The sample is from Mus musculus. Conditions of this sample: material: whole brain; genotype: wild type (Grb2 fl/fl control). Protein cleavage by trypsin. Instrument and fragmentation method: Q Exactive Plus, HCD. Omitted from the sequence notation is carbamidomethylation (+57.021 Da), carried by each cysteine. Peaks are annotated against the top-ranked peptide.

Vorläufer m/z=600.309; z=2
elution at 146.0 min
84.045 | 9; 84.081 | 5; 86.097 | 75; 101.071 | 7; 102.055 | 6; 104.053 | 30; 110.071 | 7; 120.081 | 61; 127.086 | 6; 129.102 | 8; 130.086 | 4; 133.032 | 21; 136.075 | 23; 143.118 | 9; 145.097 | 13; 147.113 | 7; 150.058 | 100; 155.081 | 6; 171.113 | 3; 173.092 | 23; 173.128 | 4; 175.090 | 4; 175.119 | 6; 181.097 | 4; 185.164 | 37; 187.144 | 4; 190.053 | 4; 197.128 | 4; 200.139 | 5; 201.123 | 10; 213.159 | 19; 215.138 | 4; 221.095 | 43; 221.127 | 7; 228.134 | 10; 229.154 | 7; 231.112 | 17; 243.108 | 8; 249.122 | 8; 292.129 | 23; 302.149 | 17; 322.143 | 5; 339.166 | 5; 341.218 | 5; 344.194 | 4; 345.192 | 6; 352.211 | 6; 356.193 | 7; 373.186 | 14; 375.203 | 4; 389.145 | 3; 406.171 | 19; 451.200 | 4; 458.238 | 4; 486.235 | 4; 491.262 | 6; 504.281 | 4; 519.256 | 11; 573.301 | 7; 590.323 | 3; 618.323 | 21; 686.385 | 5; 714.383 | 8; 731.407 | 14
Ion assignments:
150.058  y1+ +M
221.095  y2+ +A
322.143  y3+ +T
213.159  b2+ +LV
504.281  b4+ +YQ
618.323  b5+ +N
731.407  b6+ +I
451.200  y4-H2O+
714.383  b6-NH3+
185.164  a2+
145.097  int TA-CO
155.081  int TA-H2O
173.092  int TA
200.139  int NI-CO
221.127  int FT-CO
228.134  int NI
231.112  int FT-H2O
243.108  int QN
249.122  int FT
292.129  int YQ
356.193  int QNI
375.203  int NIF
406.171  int YQN
519.256  int YQNI
84.045  Imm-Q-NH3
86.097  Imm-L/I
101.071  Imm-Q
104.053  Imm-M
120.081  Imm-F
136.075  Imm-Y
Peptide: LVYQNIFTAM (0.99)
Theoretical neutral mass: 1198.6056 Da
Explained intensity: 74%
Backbone bonds with an ion: 7 of 9
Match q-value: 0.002
Precursor neutral mass: 1198.603 Da
Specificity: one end was not made by the enzyme
Order taken from the database: L1-V2, Y3-Q4